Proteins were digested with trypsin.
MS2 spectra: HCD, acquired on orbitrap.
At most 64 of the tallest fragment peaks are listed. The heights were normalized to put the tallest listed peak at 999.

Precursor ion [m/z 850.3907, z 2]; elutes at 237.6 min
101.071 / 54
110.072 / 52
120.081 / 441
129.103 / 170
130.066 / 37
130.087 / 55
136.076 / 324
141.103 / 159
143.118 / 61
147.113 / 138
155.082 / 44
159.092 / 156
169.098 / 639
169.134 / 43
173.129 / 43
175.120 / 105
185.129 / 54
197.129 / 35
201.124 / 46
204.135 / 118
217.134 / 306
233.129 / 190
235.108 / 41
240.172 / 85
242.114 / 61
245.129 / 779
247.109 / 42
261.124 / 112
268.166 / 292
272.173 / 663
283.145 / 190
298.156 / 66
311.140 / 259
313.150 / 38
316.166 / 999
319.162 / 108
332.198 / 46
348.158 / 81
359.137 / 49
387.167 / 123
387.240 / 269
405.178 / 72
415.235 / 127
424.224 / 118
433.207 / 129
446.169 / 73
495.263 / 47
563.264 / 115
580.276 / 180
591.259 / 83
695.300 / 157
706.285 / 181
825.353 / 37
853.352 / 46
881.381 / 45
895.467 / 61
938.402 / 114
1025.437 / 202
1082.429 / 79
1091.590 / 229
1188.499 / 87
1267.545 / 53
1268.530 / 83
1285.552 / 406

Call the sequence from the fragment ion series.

The precursor has m/z 850.3907 and charge 2+, which gives a neutral mass of 1698.767 Da.

We read the y series from the C-terminus, starting from water plus a proton (19.018):
y1 147.113: +128.095 = K
y2 204.135: +57.022 = G
y3 319.162: +115.027 = D
y4 433.207: +114.045 = N
y5 580.276: +147.069 = F
y6 695.300: +115.024 = D
y7 881.381: +186.081 = W
y8 938.402: +57.021 = G
y9 1025.437: +87.035 = S
y10 1188.499: +163.062 = Y
y11 1285.552: +97.053 = P
Remainder from the last y ion to MH+: 414.22 = an open gap

The b series goes from the N-terminus, and its starting value is a proton (1.007):
b2 245.129: +244.122 = a gap that may be F + P, or L/I + M (this step gives no order)
b3 316.166: +71.037 = A
b4 415.235: +99.069 = V

Combined: <244.122>AVPYSGWDFNDGK. These steps give only the mass of each gap.

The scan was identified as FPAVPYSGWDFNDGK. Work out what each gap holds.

Gap 244.122 -> FP (244.121)
Whole peptide: calculated 1698.768 Da, measured 1698.767.

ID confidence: 99%
Labelled peaks: {"147.11": "y1", "204.14": "y2", "319.16": "y3", "433.21": "y4", "580.28": "y5", "695.30": "y6", "881.38": "y7", "938.40": "y8", "1025.44": "y9", "1188.50": "y10", "1285.55": "y11", "245.13": "b2", "316.17": "b3", "415.24": "b4", "129.10": "y1-H2O", "130.09": "y1-NH3", "1267.55": "y11-H2O", "1268.53": "y11-NH3", "298.16": "b3-H2O", "217.13": "a2", "387.24": "a4", "141.10": "int PA-CO", "169.10": "int PA", "169.13": "int VP-CO", "197.13": "int VP", "233.13": "int PY-CO", "261.12": "int PY", "268.17": "int PAV", "348.16": "int PYS", "359.14": "int GWD", "405.18": "int PYSG", "446.17": "int SGWD", "591.26": "int PYSGW", "706.29": "int PYSGWD", "120.08": "immonium F", "136.08": "immonium Y", "159.09": "immonium W"}